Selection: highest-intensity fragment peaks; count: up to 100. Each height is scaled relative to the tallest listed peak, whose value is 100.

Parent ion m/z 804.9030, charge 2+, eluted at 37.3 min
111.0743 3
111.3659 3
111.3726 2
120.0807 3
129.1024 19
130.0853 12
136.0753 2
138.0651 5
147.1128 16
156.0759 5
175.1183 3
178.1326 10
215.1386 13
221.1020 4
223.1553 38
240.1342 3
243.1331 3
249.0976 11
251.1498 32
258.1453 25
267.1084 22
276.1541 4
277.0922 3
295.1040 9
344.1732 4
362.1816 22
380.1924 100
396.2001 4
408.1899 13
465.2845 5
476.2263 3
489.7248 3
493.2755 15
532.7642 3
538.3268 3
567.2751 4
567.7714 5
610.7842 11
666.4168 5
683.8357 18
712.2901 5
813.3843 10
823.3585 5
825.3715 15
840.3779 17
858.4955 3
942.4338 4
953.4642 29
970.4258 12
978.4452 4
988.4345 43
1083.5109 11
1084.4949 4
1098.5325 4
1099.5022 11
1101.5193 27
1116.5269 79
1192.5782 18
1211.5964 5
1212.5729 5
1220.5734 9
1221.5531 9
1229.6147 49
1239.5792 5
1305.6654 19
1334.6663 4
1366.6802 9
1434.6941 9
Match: unknown

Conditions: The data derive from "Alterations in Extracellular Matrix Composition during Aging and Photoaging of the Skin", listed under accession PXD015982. Sample origin: Homo sapiens. The study examines how intrinsic aging and photoaging change the proteomic composition of the human dermal extracellular matrix. Skin from six donors in two groups (likely young and aged) was sampled at the hip, the inner arm (sun-protected) and the forearm (sun-exposed). Each sample was split into sequential cellular, soluble ECM and insoluble ECM fractions, which were analysed separately. Proteolysis: trypsin. Instrument: LTQ Orbitrap Velos.